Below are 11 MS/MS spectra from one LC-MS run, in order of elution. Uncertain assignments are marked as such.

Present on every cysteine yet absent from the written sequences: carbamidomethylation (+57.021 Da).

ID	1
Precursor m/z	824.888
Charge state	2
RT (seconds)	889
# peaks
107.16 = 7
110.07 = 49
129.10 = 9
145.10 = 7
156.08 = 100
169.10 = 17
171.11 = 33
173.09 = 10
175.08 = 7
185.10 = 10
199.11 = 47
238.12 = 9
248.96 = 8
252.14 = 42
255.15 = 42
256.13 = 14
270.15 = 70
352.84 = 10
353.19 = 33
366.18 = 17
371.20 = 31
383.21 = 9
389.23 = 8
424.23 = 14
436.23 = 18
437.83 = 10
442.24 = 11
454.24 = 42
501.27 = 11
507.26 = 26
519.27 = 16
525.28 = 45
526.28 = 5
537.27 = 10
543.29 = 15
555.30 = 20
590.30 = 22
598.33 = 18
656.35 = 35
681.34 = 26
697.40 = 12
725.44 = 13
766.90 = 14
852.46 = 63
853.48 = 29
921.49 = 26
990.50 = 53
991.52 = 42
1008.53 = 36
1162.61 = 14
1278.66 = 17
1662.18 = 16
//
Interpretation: TPATTASS[+79.9663]PVTTAQVH (very likely, 95%) or TPATTAS[+79.9663]SPVTTAQVH (long shot, 5%)
Localization is not certain.
Elemental formula: C66H110N19O28P; Residues whose order the peaks leave open: T1-P2, T5-A6, S7-S8, P9-V10
Identified fragments (best match): imm(H) (110.07); int AT-CO (145.10); y1 (156.08); int PA (169.10); a2 (171.11); int AT (173.09); b2 (199.11); b3-H2O (252.14); y2 (255.15); b3 (270.15); b4-H2O (353.19); y3-NH3 (366.18); b4 (371.20); y3 (383.21); y4 (454.24); y5-H2O (537.27); b6 (543.29); y5 (555.30); int PVTTAQ (598.33); y6 (656.35); y8 (852.46); y9-H3PO4 (921.49); y10-H3PO4 (1008.53)

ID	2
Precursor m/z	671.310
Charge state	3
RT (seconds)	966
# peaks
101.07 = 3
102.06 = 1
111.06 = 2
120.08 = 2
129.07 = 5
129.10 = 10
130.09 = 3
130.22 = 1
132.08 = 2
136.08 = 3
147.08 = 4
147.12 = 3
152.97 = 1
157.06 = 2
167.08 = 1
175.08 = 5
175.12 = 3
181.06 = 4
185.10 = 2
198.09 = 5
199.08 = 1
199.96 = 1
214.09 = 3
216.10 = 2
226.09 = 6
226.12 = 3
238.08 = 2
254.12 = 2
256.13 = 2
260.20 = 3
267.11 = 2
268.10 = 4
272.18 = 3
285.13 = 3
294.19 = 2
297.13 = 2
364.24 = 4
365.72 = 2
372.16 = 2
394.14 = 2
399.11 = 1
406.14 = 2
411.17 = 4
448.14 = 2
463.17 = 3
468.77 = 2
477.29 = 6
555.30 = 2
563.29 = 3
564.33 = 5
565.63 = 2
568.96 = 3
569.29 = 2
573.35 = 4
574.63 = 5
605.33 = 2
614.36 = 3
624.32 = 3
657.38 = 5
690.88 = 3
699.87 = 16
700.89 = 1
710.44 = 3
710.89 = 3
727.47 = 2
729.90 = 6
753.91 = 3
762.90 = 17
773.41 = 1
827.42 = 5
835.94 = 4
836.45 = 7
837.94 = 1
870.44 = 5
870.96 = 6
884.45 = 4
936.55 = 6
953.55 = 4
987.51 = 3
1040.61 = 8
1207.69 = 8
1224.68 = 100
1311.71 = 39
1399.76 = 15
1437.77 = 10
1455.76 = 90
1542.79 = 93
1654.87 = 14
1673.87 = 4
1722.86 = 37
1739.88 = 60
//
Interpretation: SSSQS[+79.9663]GSSPSSPESVLRPR (likely, 80%) or SSS[+79.9663]QSGSSPSSPESVLRPR (long shot, 10%)
Localization is not certain.
Identified fragments (best match): imm(Q) (101.07); imm(E) (102.06); a2 (147.08); b2-H2O (157.06); int SP-H2O (167.08); b2 (175.08); y1 (175.12); int SP (185.10); int SQ (216.10); y2 (272.18); y6^2+ (364.24); b4-H2O (372.16); y8-NH3^2+ (468.77); y8^2+ (477.29); y10-H2O^2+ (555.30); y10^2+ (564.33); y13-H2O^2+ (690.88); y13^2+ (699.87); y6-NH3 (710.44); y6 (727.47); y15-H3PO4^2+ (762.90); y17-H3PO4^2+ (870.44); y8-NH3 (936.55); y8 (953.55); y9 (1040.61); y11 (1224.68); y12 (1311.71); y14-H2O (1437.77); y14 (1455.76); y17-H3PO4 (1739.88)

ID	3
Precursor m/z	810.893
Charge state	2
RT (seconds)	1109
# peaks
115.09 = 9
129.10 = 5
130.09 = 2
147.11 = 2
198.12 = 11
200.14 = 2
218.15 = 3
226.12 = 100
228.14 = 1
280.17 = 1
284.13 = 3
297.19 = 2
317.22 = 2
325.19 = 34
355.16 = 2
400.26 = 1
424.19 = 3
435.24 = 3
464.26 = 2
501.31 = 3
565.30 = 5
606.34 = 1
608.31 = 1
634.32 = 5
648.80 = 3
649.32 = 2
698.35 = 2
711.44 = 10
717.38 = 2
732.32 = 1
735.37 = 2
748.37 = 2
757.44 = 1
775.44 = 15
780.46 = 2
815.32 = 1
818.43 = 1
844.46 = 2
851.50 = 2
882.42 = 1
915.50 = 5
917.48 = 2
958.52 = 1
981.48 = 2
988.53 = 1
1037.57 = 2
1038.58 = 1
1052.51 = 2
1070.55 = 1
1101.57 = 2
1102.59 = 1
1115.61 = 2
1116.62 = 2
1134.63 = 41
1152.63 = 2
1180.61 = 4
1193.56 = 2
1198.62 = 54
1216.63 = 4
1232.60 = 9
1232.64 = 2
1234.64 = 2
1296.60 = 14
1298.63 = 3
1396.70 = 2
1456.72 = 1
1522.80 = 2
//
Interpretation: PQVPGEAS[+79.9663]PITM[+15.9949]VAK (near certain, 99%)
Elemental formula: C67H114N17O25PS; Residues whose order the peaks leave open: P1-Q2, P4-E6, A7-S8, P9-I10
Identified fragments: y1-H2O (129.10); y1-NH3 (130.09); y1 (147.11); a2 (198.12); y2-H2O (200.14); y2 (218.15); b2 (226.12); int QV (228.14); int PGE (284.13); a3 (297.19); y3 (317.22); b3 (325.19); int PGEA (355.16); y4-CH4SO (400.26); y4 (464.26); y5-CH4SO (501.31); y5 (565.30); b6 (608.31); y12^2+ (648.80); y13^2+ (698.35); y7-CH4SO (711.44); b8-H3PO4 (748.37); y7-H2O (757.44); y7 (775.44); y8-H3PO4 (844.46); y9-H3PO4 (915.50); b10-H3PO4 (958.52); y11-H3PO4 (1101.57); y12-H3PO4 (1198.62); y12-CH4SO (1232.60); y12 (1296.60)

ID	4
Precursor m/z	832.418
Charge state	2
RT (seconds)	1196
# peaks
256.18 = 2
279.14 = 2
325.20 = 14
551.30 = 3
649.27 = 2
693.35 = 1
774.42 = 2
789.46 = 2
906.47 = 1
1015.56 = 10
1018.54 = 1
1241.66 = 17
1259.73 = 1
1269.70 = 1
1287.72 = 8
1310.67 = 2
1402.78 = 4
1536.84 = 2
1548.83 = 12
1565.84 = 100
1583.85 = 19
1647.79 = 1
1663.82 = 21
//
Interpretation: RVS[+79.9663]PEPELQLRPY (near certain, 99%)
Elemental formula: C71H115N20O24P; Residues whose order the peaks leave open: R1-V2, P4-E5, P6-E7, L8-R11, P12-Y13
Identified fragments: b2 (256.18); y2 (279.14); b3-H3PO4 (325.20); b5-H3PO4 (551.30); b5 (649.27); b11^2+ (693.35); y6 (789.46); y8 (1015.56); b9-H3PO4 (1018.54); y10 (1241.66); b11-H3PO4 (1287.72); y11-H3PO4 (1310.67); precursor (1663.82)

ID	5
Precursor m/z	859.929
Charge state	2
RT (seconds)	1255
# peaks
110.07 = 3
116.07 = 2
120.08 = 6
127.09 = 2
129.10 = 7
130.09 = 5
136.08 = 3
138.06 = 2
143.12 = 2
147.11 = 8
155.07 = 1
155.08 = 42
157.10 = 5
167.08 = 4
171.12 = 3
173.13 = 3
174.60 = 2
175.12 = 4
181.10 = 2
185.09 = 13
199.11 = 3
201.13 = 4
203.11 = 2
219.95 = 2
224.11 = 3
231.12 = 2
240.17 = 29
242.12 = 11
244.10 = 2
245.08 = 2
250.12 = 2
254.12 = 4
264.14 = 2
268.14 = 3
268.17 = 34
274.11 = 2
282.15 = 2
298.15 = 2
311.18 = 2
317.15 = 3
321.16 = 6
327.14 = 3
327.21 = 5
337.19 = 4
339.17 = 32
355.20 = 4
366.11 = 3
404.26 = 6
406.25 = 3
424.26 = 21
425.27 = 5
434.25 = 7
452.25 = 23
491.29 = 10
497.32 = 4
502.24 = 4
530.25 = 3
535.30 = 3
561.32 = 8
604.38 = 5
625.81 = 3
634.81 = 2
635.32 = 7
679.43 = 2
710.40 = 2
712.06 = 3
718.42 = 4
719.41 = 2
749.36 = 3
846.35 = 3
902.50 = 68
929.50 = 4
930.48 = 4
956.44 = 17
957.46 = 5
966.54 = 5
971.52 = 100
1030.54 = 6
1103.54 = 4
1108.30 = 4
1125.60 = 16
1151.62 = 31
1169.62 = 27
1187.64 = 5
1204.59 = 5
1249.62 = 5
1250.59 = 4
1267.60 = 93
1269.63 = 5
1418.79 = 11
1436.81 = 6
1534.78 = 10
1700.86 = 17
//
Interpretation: PSPGIPTS[+79.9663]PSNLSSGLK (near certain, 98%)
Elemental formula: C71H120N19O28P; Residues whose order the peaks leave open: P1-S2, P6-S8, P9-S10, S14-L16
Identified fragments: int PG-CO (127.09); y1-H2O (129.10); y1-NH3 (130.09); int GI-CO (143.12); y1 (147.11); int PG (155.08); a2 (157.10); b2-H2O (167.08); int GI (171.12); int PT-H2O (181.10); b2 (185.09); int PT (199.11); int LS (201.13); int SPG (242.12); b3-H2O (264.14); int PGI (268.17); b3 (282.15); b4-H2O (321.16); b4 (339.17); int SPGI (355.20); int PTS[+79.9663] (366.11); y4 (404.26); a5 (424.26); b5-H2O (434.25); b5 (452.25); y5 (491.29); y6 (604.38); y7 (718.42); y9 (902.50); y10-H3PO4 (971.52); y12-H3PO4 (1169.62); y12-NH3 (1250.59); y12 (1267.60); y15-H3PO4 (1436.81); y15 (1534.78)

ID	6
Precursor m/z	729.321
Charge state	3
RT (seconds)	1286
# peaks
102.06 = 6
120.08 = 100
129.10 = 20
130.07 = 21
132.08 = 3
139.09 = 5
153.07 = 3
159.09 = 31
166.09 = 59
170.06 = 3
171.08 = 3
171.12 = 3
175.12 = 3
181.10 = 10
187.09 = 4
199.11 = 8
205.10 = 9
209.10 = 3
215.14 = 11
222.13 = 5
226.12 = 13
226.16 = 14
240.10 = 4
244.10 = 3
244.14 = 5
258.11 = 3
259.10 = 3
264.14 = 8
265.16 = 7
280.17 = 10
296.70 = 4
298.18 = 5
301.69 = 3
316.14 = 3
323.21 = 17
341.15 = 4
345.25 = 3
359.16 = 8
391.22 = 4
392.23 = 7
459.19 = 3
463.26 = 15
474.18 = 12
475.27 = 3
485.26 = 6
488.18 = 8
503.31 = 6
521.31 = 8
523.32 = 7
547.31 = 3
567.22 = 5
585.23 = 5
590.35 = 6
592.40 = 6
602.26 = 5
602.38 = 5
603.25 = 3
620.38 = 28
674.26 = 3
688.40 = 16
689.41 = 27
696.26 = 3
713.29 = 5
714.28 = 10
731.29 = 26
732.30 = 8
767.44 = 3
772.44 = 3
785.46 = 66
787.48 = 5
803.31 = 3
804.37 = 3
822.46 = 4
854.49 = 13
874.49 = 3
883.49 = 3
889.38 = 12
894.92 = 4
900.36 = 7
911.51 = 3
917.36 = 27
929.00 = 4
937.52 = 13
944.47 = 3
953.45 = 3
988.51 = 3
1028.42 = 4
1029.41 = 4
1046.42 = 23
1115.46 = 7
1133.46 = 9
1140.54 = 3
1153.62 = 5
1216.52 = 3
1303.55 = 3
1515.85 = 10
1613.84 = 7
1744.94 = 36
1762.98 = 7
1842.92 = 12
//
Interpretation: DKDDQEWESTS[+79.9663]PPKPTVF (very likely, 95%)
Elemental formula: C93H137N22O37P; Residues whose order the peaks leave open: D1-K2, Q5-E6, T10-S11, P13-K14, P15-T16
Identified fragments: imm(E) (102.06); imm(F) (120.08); imm(W) (159.09); y1 (166.09); b3-H2O^2+ (171.08); int PT (199.11); b2-H2O (226.12); b2 (244.14); int QE (258.11); y2 (265.16); int PPK (323.21); b3-H2O (341.15); b3 (359.16); b7^2+ (459.19); y4 (463.26); b4 (474.18); int PPKPT (521.31); int PKPTV (523.32); b9^2+ (567.22); int PPKPTV (620.38); y6 (688.40); b6-H2O (713.29); b6 (731.29); y7-H2O (767.44); y7 (785.46); y8-H3PO4 (854.49); b7 (917.36); b8-H2O (1028.42); b8 (1046.42); b9 (1133.46); y10 (1140.54)

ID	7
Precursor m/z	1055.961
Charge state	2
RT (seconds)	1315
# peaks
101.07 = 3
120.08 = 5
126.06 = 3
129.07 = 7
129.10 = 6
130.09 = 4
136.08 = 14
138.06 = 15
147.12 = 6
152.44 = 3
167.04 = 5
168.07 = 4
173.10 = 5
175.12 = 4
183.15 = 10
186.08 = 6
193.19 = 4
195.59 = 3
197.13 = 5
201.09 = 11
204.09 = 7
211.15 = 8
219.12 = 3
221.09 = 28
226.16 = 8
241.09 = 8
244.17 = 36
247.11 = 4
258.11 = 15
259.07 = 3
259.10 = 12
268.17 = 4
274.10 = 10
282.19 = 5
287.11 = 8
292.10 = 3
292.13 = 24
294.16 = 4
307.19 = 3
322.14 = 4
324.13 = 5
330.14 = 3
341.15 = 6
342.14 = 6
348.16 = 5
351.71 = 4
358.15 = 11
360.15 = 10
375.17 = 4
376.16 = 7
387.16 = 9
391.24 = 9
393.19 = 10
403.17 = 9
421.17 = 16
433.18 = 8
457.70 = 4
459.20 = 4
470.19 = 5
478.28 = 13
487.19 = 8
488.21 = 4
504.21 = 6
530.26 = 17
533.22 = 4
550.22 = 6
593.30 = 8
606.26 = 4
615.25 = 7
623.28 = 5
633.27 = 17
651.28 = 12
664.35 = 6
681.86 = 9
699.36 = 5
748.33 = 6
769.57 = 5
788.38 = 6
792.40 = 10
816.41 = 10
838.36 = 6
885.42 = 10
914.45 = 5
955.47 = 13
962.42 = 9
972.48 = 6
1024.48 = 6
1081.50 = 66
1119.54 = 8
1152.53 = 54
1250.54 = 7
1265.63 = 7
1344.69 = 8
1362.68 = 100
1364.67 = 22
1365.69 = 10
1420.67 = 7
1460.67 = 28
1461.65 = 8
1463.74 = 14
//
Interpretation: YGAEETPLAGS[+79.9663]YGAADSFPK (near certain, 99%)
Elemental formula: C91H132N21O35P; Residues whose order the peaks leave open: Y1-G2, A9-S11, G13-A14
Identified fragments: int GA-CO (101.07); imm(F) (120.08); int GA (129.07); y1-H2O (129.10); y1-NH3 (130.09); imm(Y) (136.08); y1 (147.12); int AE-CO (173.10); int PL-CO (183.15); int AE (201.09); int PL (211.15); b2 (221.09); y2-H2O (226.16); y2 (244.17); int GAE (258.11); int PLA (282.19); b3 (292.13); int AEE (330.14); int EET-H2O (342.14); int EET (360.15); int GAEE (387.16); y3 (391.24); b4-H2O (403.17); b4 (421.17); y4 (478.28); b5 (550.22); y5 (593.30); b6-H2O (633.27); b6 (651.28); y6 (664.35); y14-H3PO4^2+ (681.86); b7 (748.33); y8 (792.40); b9-H2O (914.45); y9 (955.47); y10-H3PO4 (1024.48); y11-H3PO4 (1081.50); y12-H3PO4 (1152.53); y12 (1250.54); y13-H3PO4 (1265.63); y14-H3PO4 (1362.68); b15-H3PO4 (1420.67); y14 (1460.67); y15-H3PO4 (1463.74)

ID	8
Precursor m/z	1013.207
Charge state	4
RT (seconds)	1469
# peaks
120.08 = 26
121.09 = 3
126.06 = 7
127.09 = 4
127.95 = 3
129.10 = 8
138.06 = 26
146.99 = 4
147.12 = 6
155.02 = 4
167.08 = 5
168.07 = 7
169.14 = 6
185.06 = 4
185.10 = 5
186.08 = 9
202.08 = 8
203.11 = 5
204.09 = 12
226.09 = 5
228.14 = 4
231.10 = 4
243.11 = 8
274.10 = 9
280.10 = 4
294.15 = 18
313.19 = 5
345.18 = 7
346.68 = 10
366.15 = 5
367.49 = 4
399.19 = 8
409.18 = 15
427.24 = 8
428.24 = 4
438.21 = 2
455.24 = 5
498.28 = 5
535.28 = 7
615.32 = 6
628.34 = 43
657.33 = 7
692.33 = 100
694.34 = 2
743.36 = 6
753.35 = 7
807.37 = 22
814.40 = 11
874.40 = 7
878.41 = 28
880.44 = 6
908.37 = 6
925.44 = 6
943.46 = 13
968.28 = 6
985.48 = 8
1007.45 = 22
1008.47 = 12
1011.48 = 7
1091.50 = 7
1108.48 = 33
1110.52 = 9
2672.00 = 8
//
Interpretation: NSGPVSEVNTGFS[+79.9663]PEVKEELNGSFLNQTEADPSVDM[+15.9949]K selected as M+1 (long shot, 30%) or NSGPVS[+79.9663]EVNTGFSPEVKEELN[+0.9840]GSFLNQTEADPSVDM[+15.9949]K (long shot, 10%) or NSGPVSEVNTGFSPEVKEELNGS[+79.9663]FLNQTEADPSVDM[+15.9949]K selected as M+1 (long shot, 5%) or N[+0.9840]SGPVS[+79.9663]EVNTGFSPEVKEELNGSFLNQTEADPSVDM[+15.9949]K (long shot, 5%) or anything else (toss-up, 50%)
Identified fragments (best match): imm(F) (120.08); imm(F) M+1 (121.09); y1-H2O (129.10); y1 (147.12); b2-NH3 (185.06); b2 (202.08); y2 (294.15); y3-CH4SO (345.18); y6^2+ (346.68); int DPSV (399.19); y3 (409.18); b5-NH3 (438.21); b5 (455.24); y6-CH4SO (628.34); y6 (692.33); y7-CH4SO (743.36); b8-NH3 (753.35); y7 (807.37); y8-CH4SO (814.40); y8 (878.41); b10 (985.48); y9 (1007.45); precursor-H2O^4+ (1008.47); y10 (1108.48)

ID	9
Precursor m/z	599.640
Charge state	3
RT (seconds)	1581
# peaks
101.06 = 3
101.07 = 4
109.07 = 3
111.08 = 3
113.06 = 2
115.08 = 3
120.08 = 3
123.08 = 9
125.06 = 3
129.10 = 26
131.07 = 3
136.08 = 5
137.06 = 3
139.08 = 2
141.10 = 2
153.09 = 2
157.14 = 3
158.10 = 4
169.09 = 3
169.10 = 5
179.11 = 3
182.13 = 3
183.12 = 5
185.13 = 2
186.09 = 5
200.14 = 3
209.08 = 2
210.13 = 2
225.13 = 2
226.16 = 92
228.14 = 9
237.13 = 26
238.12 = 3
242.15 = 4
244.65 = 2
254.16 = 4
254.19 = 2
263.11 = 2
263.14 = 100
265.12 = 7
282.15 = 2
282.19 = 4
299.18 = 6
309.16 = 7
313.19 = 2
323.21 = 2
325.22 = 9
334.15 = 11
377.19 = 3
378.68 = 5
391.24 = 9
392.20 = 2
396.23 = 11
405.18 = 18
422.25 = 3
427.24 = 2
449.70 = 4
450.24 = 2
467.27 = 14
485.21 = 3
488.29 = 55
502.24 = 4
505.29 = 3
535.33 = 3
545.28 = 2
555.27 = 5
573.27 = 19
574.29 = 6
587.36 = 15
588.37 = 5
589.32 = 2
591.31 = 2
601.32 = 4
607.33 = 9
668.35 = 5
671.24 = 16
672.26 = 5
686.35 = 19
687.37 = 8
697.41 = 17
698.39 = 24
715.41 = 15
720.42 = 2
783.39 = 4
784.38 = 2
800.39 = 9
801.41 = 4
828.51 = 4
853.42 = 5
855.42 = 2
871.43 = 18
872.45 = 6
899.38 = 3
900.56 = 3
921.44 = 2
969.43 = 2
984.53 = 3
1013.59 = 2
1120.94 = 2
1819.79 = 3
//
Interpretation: TYS[+79.9663]APAINAIQVPKPF (very likely, 95%) or T[+79.9663]YSAPAINAIQVPKPF (long shot, 5%)
Localization is not certain.
Elemental formula: C81H126N19O25P; Residues whose order the peaks leave open: T1-Y2, S3-A6, N8-A9, P15-F16
Identified fragments (best match): imm(Q) (101.07); imm(F) (120.08); imm(Y) (136.08); int IN-CO (200.14); int PK (226.16); int IN (228.14); a2 (237.13); y4^2+ (244.65); y2 (263.14); b2 (265.12); int AIQ (313.19); int PKP (323.21); int VPK (325.22); b3-H3PO4 (334.15); y3 (391.24); int PAIN (396.23); b4-H3PO4 (405.18); int PAINA (467.27); y4 (488.29); b5-H3PO4 (502.24); b6-H3PO4 (573.27); y5 (587.36); b6 (671.24); b7-H3PO4 (686.35); y6-NH3 (698.39); y6 (715.41); b8-H3PO4 (800.39); y7 (828.51); b9-H3PO4 (871.43); b9 (969.43); b10-H3PO4 (984.53); y9 (1013.59)

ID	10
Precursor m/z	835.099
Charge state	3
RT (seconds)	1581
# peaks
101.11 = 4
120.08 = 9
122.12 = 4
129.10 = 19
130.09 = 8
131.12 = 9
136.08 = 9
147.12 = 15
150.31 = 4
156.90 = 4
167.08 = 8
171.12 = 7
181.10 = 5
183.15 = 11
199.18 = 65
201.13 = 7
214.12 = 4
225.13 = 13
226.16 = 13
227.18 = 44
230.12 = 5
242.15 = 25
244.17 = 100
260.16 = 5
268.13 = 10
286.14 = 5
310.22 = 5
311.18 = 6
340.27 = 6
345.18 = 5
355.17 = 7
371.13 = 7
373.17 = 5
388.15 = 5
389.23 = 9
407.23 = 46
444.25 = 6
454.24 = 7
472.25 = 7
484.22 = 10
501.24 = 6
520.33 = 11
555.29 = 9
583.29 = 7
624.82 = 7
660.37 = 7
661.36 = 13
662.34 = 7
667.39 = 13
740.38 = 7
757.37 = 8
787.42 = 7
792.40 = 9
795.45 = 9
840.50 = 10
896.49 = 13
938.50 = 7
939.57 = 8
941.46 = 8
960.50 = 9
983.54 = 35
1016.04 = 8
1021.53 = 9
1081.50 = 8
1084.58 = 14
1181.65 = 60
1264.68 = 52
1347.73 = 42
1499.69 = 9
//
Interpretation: LIIQS[+79.9663]N[+0.9840]GLVTTTPTSTQFLYPK (likely, 75%) or LIIQSNGLVTTT[+79.9663]PTSTQFLYPK selected as M+1 (long shot, 5%) or anything else (long shot, 20%)
Identified fragments (best match): imm(K) (101.11); imm(F) (120.08); y1-H2O (129.10); y1-NH3 (130.09); imm(Y) (136.08); y1 (147.12); int GL (171.12); a2 (199.18); b2 (227.18); int IQ (242.15); y2 (244.17); b3 (340.27); y3 (407.23); y5 (667.39); y6 (795.45); y7 (896.49); y9 (1084.58); y11-H2O (1264.68)

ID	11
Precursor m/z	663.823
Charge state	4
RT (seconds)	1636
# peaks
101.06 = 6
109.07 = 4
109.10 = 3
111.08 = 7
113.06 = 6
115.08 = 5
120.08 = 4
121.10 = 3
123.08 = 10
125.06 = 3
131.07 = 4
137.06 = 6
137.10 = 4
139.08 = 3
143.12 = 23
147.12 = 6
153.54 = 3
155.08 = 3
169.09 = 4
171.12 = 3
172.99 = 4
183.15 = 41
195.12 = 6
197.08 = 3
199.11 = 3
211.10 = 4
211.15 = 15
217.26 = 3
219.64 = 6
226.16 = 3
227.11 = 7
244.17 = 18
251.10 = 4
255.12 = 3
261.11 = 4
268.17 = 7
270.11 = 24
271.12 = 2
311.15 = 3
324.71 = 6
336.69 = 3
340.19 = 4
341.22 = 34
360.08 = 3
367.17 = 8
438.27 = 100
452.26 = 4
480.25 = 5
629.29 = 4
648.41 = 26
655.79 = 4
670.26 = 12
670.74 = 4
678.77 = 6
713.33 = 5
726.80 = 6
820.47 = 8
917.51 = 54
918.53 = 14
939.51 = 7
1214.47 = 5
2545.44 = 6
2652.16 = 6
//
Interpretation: S[+79.9663]PYGKGPPFN[+0.9840]QERGPSSHLPPPPK (toss-up, 60%) or S[+79.9663]PYGKGPPFNQ[+0.9840]ERGPSSHLPPPPK (long shot, 20%) or S[+79.9663]PYGKGPPFNQERGPSSHLPPPPK selected as M+1 (long shot, 10%)
The 1 Da shift has two readings: isotope or deamidation.
Identified fragments (best match): imm(F) (120.08); y1 (147.12); y3^2+ (171.12); y4^2+ (219.64); y2 (244.17); y5^2+ (268.17); y6^2+ (324.71); y3 (341.22); y4 (438.27); y6 (648.41); b6 (670.26)

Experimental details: Source organism: Mus musculus. Cells lysed in SDS, S-trap digestion with trypsin, C18 desalting, Fe-NTA phosphopeptide enrichment on AssayMAP Bravo; nanoACQUITY C18 100-min gradient, Q Exactive positive mode DDA, PEAKS label-free quantitation. The proteins were cleaved with trypsin. What were the spectra measured on? Q Exactive HF.